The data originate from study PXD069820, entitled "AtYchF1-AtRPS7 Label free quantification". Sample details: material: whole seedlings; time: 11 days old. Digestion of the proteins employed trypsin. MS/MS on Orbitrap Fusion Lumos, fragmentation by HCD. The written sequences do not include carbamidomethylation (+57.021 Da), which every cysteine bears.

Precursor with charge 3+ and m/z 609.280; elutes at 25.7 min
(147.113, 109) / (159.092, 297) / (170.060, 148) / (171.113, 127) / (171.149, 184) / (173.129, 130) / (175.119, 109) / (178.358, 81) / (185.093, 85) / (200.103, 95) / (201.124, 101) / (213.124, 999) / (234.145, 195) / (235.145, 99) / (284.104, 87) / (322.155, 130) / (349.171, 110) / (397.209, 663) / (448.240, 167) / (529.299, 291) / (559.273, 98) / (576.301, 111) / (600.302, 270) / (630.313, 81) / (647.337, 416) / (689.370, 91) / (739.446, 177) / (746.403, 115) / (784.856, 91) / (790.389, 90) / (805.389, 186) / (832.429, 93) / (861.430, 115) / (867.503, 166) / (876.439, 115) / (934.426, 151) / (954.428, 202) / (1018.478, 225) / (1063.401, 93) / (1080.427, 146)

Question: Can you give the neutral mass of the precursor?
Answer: Multiplying (m/z − 1.00728) by 3 gives a neutral mass of 1824.818 Da.

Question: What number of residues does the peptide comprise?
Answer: Number of residues: 15.

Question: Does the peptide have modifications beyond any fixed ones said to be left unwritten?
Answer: Nope.

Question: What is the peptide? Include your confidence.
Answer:
1. WNYKDEEDVAQVDSK (secure, 99%)

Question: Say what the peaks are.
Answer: 147.113 [y1] | 234.145 [y2] | 349.171 [y3] | 448.240 [y4] | 576.301 [y5] | 647.337 [y6] | 746.403 [y7] | 861.430 [y8] | 1080.427 [b8] | 559.273 [y5-17] | 630.313 [y6-17] | 284.104 [b2-17] | 1063.401 [b8-17] | 159.092 [imm W]

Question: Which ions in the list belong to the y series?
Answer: y1, y2, y3, y4, y5, y6, y7 and y8.

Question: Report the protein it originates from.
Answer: Probable glucan 1,3-alpha-glucosidase (PSL5, Q9FN05), residues 371 to 385 (other genes whose proteins hold it: 3).

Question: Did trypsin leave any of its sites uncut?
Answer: 1: after K4.